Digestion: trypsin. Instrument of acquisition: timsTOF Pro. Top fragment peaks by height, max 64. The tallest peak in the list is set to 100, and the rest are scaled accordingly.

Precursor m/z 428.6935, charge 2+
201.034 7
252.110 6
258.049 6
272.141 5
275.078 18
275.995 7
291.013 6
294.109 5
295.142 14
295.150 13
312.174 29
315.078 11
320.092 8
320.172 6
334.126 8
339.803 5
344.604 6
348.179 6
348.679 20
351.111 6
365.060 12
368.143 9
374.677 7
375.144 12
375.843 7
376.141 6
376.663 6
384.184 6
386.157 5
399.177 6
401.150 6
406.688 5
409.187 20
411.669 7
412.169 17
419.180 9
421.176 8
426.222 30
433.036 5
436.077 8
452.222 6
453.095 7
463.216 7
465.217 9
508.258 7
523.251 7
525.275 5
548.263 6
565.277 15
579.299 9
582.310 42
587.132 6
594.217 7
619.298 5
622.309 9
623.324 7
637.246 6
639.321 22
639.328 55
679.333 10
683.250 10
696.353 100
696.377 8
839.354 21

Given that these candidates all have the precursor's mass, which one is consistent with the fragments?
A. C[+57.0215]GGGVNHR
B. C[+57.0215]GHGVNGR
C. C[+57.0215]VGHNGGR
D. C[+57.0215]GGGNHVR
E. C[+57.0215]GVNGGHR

Best fit: A

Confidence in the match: 0.99
Labelled peaks:
ion	m/z
y2	312.174
y3	426.222
y5	582.310
y6	639.328
y6++	320.172
y7	696.353
y7++	348.679
b3	275.078
y2-NH3	295.150
y3-NH3	409.187
y4-NH3	508.258
y5-NH3	565.277
y6-NH3	622.309
y7-NH3	679.333
NH internal	252.110